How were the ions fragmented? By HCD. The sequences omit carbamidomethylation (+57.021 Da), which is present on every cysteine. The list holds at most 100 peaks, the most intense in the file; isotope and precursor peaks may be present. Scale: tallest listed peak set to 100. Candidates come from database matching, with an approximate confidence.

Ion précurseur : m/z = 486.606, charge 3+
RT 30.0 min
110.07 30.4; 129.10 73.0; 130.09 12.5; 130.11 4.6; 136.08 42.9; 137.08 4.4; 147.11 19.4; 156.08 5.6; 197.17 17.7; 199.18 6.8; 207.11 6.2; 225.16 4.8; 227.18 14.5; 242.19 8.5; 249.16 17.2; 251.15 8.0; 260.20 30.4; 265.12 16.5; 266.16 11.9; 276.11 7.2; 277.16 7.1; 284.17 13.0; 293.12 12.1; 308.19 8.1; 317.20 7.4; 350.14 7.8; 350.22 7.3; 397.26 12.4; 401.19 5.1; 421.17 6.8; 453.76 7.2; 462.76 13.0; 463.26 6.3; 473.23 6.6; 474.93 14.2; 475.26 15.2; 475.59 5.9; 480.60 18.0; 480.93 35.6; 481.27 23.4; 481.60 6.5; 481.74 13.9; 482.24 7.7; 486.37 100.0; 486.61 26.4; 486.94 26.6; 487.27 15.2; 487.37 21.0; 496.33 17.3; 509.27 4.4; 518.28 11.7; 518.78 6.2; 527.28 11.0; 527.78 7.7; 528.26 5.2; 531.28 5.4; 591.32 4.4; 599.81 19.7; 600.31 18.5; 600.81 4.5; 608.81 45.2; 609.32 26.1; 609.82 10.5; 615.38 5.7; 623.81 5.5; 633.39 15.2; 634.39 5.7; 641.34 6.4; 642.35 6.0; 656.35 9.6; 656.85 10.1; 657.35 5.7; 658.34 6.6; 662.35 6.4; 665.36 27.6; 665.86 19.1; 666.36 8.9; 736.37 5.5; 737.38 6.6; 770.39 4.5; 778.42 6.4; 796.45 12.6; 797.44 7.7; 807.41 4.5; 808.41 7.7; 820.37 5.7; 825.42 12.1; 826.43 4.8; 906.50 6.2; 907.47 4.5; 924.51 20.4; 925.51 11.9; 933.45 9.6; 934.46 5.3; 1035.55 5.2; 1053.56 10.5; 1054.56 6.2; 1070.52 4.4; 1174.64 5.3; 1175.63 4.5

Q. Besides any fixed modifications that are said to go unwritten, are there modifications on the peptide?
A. The answer is no.

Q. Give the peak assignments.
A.
110.07 imm. H
129.10 y1-H2O
130.09 y1-NH3
130.11 y1-H2O M+1
136.08 imm. Y
137.08 imm. Y M+1
147.11 y1
225.16 b2-NH3
242.19 b2
249.16 int. IY-CO
251.15 int. LH
265.12 int. YE-CO
266.16 y2-H2O
277.16 int. IY
284.17 y2
293.12 int. YE
317.20 y5++
350.14 int. YEG
350.22 int. HVL
397.26 y3
421.17 int. YEGA
462.76 y8++
463.26 y8++ M+1
473.23 b8-NH3++
480.60 p-H2O+++
480.93 p-NH3+++
481.27 p-NH3+++ M+1
481.60 p-NH3+++ M+2
481.74 b8++
482.24 b8++ M+1
486.61 p+++
486.94 p+++ M+1
487.27 p+++ M+2
496.33 y4
518.28 y9-H2O++
518.78 y9-H2O++ M+1
527.28 y9++
527.78 y9++ M+1
531.28 b9++
591.32 b5
599.81 y10-H2O++
600.31 y10-H2O++ M+1
600.81 y10-H2O++ M+2
608.81 y10++
609.32 y10++ M+1
609.82 y10++ M+2
633.39 y5
634.39 y5 M+1
656.35 b11++
656.85 b11++ M+1
657.35 b11++ M+2
662.35 b6
665.36 y11++
665.86 y11++ M+1
666.36 y11++ M+2
796.45 y6
807.41 b7-H2O
825.42 b7
826.43 b7 M+1
924.51 y8
925.51 y8 M+1
1035.55 y9-H2O
1053.56 y9
1054.56 y9 M+1
1174.64 b10

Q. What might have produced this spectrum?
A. KIYEGAYHVLHK (0.99)

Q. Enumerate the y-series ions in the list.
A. y1, y2, y3, y4, y5, y6, y8, y9, y10 and y11.

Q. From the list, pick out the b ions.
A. b2, b5, b6, b7, b8, b9, b10 and b11.